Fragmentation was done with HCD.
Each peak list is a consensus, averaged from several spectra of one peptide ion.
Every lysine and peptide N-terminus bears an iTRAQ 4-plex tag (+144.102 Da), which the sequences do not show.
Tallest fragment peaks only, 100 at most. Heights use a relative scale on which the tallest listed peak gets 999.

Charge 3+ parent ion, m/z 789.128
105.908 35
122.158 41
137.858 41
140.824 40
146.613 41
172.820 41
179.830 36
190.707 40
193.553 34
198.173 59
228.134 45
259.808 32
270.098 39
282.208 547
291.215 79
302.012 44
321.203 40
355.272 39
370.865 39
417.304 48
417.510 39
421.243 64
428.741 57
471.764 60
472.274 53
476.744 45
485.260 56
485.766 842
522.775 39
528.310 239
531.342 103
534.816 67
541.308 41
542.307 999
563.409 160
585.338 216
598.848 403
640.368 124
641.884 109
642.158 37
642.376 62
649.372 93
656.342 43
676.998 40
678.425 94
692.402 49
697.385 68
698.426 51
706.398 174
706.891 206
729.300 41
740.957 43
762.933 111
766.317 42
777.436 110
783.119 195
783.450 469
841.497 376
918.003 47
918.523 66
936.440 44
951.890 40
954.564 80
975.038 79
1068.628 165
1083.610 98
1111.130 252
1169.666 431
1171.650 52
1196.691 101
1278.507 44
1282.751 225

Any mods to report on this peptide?
No, nothing to report.

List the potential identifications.
KNPNNNIITNIYDKK (prob. 99%)

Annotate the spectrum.
internal NI 228.134, y2^2 282.208, y1 291.215, b1 417.304, b5^2 428.741, b6^2 485.766, b2 531.342, y6^2 534.816, b7^2 542.307, y2 563.409, y7^2 585.338, b8^2 598.848, b9-18^2 640.368, y8^2 641.884, y8^2+i 642.376, b9^2 649.372, y3 678.425, b10-18^2 697.385, y9^2 698.426, b10^2 706.398, b10^2+i 706.891, b11^2 762.933, precursor-18^3 783.119, precursor-17^3 783.450, y4 841.497, y13^2 918.003, y5 954.564, y14^2 975.038, y6 1068.628, b7 1083.610, y7 1169.666, b8 1196.691, y8 1282.751

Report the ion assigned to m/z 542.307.
The signal at m/z 542.307 is annotated b7^2: the first 7 residues (KNPNNNI), charge 2+.

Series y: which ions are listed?
y1, y2, y3, y4, y5, y6, y7, y8, y9, y13 and y14.

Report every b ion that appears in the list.
b1, b2, b5, b6, b7, b8, b9, b10 and b11.